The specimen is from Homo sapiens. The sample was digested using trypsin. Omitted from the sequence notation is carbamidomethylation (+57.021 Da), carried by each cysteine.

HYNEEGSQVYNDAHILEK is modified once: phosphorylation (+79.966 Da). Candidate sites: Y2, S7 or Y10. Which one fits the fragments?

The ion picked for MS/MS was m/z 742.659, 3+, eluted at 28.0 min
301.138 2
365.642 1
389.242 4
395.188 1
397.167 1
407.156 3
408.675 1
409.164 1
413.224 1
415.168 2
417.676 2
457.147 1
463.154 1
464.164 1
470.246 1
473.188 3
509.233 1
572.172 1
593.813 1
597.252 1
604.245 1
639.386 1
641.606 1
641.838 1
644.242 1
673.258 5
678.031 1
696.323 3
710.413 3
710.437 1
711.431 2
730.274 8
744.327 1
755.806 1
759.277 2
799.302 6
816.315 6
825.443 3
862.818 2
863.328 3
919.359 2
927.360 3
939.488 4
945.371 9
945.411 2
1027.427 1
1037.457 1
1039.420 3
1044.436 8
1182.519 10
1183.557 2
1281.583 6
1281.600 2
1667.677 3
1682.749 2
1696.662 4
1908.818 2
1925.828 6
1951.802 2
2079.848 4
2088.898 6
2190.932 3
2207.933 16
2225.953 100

So it is Y10: HYNEEGSQVY[+79.9663]NDAHILEK. b8 at 945.371, b9 at 1044.436 and y9 at 1182.519: consistent with Y10, not with S7. What is seen for b6 at 730.274, b8 at 945.371 and y9 at 1182.519 fits Y10 and does not fit Y2.

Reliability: confident, 99%
What each peak is: y3 +LEK (389.242) | y5 +HI (639.386) | y6 +A (710.413) | y7 +D (825.443) | y7(2+) (413.224) | y8 +N (939.488) | y8(2+) (470.246) | y9 +Y[+79.9663] (1182.519) | y10 +V (1281.583) | y14 (1682.749) | y16 +NE (1925.828) | y17 +Y (2088.898) | b3 +HYN (415.168) | b5 +EE (673.258) | b6 +G (730.274) | b6(2+) (365.642) | b7(2+) +S (409.164) | b8 +Q (945.371) | b8(2+) (473.188) | b9 +V (1044.436) | b10(2+) +Y[+79.9663] (644.242) | b14(2+) (862.818) | b15(2+) +I (919.359) | b17 +LE (2079.848) | y11-H2O(2+) (696.323) | y16-NH3 (1908.818) | b3-H2O (397.167) | b7-H2O (799.302) | b8-H2O (927.360) | b9-NH3 (1027.427) | prec (2225.953) | YNE internal (407.156) | VY[+79.9663]N internal (457.147) | VY[+79.9663]ND internal (572.172)